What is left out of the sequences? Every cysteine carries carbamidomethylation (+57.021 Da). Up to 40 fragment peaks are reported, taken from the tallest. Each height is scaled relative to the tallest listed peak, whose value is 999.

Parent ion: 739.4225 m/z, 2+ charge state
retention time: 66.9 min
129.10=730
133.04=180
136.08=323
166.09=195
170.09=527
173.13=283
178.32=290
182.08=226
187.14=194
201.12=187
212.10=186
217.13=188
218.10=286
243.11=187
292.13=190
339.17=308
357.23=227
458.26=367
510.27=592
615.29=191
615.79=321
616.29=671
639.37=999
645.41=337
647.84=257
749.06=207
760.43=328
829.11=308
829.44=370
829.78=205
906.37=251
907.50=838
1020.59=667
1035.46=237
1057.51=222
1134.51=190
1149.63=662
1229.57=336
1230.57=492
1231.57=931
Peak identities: 645.41 is y6+ | 760.43 is y7+ +D | 907.50 is y8+ +F | 1020.59 is y9+ +I | 1149.63 is y10+ +E | 639.37 is y11++ +K | 201.12 is b2+ +SI | 458.26 is b4+ +KE | 173.13 is a2+
Candidate peptides:
  SIKEIFDKAISAR	99%
Modifications: none
Mass error: +0.3 ppm
Share of listed intensity explained: 32%
Bonds covered: 6 of 12
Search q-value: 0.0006
Protein match: Bifunctional epoxide hydrolase 2 (EPHX2, P34913)
Protein positions: 87-99
Measured neutral mass: 1476.830 Da
Peptide ends: one end was not made by the enzyme
Residues the ladder does not order: S1-I2, K8-R13

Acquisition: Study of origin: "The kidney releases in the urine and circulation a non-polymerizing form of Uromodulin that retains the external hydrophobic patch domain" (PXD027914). The material is from Homo sapiens. Sample details: method: Orbitrap Fusion Lumos, chymotrypsin digest, EThcD. Digestion: chymotrypsin. Note that fragmentation was by HCD.